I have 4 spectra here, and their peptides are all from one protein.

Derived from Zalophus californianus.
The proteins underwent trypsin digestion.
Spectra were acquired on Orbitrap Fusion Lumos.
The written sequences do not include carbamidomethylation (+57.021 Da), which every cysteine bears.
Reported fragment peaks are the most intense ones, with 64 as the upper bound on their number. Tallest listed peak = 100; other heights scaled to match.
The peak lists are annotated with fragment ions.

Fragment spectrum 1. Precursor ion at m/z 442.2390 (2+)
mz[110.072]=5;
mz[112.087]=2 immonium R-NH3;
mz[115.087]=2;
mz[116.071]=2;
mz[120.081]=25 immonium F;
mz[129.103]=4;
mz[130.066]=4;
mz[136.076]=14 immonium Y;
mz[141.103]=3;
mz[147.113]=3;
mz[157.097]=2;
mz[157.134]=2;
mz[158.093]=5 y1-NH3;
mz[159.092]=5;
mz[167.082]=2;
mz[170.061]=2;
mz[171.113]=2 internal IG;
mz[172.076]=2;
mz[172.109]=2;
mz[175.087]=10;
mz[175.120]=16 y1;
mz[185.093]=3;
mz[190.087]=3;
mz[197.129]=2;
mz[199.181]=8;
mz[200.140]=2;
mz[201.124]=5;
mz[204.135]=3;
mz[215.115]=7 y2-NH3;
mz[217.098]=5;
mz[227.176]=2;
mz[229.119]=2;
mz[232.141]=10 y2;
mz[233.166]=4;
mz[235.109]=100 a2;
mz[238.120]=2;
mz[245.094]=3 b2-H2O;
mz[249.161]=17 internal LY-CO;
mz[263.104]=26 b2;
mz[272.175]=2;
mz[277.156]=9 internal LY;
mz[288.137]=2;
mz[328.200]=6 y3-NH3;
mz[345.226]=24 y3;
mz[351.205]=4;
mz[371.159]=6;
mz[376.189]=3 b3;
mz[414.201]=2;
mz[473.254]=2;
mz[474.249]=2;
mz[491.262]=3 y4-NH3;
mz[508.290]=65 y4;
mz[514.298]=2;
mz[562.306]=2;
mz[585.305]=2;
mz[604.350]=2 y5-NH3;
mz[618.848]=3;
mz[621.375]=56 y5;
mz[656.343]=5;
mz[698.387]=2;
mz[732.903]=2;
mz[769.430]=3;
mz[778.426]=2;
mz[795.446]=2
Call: DFLYIGR 99%
Probable co-eluting peptide: ILASFFGK, 2+, precursor 441.76. Ions: y1 147.113, y2 204.135, b2 227.176, y3 351.205, y5 585.305, y6 656.343, y7 769.430

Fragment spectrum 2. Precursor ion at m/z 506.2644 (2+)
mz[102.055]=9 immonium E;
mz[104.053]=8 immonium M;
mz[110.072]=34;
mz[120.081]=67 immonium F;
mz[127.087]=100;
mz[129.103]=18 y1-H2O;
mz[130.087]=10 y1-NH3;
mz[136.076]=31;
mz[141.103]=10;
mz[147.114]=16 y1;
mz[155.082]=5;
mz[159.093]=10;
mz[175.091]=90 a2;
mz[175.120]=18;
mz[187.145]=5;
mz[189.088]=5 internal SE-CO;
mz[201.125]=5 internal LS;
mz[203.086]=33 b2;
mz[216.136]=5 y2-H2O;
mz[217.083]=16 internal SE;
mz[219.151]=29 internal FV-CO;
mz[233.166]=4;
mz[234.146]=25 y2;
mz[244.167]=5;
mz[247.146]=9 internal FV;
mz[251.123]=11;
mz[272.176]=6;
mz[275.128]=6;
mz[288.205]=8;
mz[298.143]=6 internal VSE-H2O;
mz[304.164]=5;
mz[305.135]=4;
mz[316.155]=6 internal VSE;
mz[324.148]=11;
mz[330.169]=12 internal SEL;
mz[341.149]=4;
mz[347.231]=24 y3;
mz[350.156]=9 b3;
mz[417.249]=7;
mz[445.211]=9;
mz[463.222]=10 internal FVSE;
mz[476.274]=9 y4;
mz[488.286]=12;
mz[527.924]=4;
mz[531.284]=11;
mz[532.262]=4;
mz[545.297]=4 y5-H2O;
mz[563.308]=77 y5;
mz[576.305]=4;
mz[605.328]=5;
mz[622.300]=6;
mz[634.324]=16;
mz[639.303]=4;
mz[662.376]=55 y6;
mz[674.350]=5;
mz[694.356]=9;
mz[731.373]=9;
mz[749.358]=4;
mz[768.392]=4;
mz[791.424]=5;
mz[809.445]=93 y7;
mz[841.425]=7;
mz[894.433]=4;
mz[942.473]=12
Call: AMFVSELSK 99%

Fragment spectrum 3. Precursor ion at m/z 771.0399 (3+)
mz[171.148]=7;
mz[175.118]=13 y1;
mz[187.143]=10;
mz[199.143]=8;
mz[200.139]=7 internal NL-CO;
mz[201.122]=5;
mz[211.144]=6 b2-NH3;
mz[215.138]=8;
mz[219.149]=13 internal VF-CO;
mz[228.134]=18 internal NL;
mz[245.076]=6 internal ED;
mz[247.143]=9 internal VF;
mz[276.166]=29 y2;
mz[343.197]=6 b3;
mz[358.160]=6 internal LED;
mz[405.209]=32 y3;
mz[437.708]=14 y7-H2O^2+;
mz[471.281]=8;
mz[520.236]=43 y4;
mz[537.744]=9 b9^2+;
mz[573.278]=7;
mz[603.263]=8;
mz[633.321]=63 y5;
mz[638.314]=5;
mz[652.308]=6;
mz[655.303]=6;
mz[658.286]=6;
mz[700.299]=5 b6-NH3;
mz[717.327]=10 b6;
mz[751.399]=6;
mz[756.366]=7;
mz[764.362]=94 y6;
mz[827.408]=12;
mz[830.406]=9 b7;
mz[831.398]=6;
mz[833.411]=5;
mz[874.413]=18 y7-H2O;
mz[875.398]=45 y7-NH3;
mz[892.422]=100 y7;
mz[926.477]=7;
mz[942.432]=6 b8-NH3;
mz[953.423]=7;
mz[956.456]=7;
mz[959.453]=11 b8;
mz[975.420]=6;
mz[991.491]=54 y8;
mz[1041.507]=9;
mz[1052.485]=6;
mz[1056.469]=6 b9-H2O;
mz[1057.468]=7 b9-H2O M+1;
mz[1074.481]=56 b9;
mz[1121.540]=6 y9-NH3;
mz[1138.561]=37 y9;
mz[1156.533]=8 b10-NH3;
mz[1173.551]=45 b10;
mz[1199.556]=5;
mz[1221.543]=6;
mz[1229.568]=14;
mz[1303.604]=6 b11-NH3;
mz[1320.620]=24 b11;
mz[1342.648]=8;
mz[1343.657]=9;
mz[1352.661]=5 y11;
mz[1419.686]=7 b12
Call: VKDMENLEDVFVQMLDETR 99%

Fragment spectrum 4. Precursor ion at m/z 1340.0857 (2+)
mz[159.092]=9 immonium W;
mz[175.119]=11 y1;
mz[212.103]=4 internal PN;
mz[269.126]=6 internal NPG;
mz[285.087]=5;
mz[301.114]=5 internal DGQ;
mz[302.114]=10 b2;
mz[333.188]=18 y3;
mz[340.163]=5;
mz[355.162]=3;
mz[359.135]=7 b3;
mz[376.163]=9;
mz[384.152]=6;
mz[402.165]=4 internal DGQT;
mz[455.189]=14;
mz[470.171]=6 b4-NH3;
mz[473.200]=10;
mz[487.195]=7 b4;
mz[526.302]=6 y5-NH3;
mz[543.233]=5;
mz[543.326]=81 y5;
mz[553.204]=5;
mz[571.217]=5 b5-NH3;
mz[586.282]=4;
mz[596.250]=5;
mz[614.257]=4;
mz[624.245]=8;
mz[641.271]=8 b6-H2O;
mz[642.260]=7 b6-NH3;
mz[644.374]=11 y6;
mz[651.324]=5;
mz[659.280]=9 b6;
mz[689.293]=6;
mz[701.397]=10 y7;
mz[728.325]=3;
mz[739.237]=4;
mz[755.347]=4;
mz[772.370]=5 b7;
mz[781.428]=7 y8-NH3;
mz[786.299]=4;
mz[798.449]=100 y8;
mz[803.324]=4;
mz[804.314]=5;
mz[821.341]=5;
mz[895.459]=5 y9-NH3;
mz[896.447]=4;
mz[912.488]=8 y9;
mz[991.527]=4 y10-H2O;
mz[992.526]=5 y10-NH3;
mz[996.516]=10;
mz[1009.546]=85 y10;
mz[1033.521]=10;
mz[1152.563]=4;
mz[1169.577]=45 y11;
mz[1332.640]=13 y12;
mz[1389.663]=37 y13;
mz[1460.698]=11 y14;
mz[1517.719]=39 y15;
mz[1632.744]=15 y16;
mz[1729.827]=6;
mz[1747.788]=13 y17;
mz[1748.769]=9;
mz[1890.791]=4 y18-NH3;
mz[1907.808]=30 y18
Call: WDGQTAICDDGAGYCPNPGTPIGTR 99%

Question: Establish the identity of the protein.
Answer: Complement factor B (CFB, A0A6J2DV32).

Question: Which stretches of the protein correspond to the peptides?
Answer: WDGQTAICDDGAGYCPNPGTPIGTR (151-175), DFLYIGR (407-413), VKDMENLEDVFVQMLDETR (455-473), AMFVSELSK (630-638).

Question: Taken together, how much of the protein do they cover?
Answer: Sequence coverage is 8% (60 of 768 residues).